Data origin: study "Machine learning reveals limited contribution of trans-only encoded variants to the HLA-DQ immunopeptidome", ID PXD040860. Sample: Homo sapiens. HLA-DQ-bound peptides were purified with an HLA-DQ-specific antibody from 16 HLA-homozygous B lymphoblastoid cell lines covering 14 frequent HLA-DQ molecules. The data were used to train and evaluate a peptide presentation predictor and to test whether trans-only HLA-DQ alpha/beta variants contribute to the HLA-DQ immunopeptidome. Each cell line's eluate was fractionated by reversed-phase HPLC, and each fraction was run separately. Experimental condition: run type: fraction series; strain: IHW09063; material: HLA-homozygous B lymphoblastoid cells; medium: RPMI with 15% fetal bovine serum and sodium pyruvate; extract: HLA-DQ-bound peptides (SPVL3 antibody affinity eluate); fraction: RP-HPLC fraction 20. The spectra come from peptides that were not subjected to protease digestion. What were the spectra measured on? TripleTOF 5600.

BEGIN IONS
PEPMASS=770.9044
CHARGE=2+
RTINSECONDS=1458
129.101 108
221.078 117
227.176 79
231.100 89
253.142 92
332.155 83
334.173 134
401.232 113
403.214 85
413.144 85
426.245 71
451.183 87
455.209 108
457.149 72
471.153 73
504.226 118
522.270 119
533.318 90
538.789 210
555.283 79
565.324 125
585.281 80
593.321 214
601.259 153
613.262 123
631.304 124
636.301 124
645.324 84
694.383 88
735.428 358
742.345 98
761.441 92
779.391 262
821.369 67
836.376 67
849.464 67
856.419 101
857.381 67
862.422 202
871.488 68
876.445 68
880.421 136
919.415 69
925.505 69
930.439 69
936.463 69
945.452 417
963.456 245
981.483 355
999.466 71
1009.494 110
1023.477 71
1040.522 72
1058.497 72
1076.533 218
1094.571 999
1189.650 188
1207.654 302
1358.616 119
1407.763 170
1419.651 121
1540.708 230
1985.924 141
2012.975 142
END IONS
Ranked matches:
#1 (-17.03)-QGPAKGAADTTIILSD (99%)
Elemental formula: C66H109N17O25
Calculated mass: 1539.7781 Da
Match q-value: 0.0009
Species: Homo sapiens
Observed mass: 1539.794 Da
Fragment annotation: 221.078 (y2), 227.176 (int. II), 334.173 (y3), 522.270 (b6), 538.789 (b12-H2O^2), 565.324 (a7), 593.321 (b7), 779.391 (b9), 862.422 (b10-H2O), 880.421 (b10), 963.456 (b11-H2O), 981.483 (b11), 1058.497 (y11-H2O), 1076.533 (y11), 1094.571 (b12), 1189.650 (b13-H2O), 1207.654 (b13), 1407.763 (b15)